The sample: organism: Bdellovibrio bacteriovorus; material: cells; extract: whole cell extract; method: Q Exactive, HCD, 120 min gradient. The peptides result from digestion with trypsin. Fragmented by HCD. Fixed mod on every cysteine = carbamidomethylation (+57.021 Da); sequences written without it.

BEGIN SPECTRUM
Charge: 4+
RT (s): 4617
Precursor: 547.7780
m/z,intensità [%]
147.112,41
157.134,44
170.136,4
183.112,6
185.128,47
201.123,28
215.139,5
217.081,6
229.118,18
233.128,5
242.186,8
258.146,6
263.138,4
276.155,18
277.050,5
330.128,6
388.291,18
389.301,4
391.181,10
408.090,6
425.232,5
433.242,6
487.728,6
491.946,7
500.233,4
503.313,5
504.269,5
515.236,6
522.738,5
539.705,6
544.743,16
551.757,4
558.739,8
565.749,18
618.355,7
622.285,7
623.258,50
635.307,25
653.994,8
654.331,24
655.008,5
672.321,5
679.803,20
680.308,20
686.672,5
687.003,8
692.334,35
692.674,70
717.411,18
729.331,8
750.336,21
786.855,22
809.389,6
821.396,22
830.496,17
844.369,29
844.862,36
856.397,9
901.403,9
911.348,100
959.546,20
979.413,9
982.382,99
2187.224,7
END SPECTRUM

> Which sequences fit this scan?
IDEENRFSTHELVDDLKK, probability 99%

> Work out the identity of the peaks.
147.112 y1, 201.123 a2, 229.118 b2, 330.128 internal-VDD, 388.291 y3, 503.313 y4, 618.355 y5, 653.994 y16 3+, 679.803 b11 2+, 680.308 b11 2+ isotope, 692.334 y17 3+, 692.674 y17 3+ isotope, 717.411 y6, 830.496 y7, 959.546 y8

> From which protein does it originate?
UDP-N-acetylmuramate:L-alanyl-gamma-D-glutamyl-meso-diaminopimelate ligase (B9G79_09325, A0A1Z3N8F0, Bdellovibrio bacteriovorus), residues 404 to 421.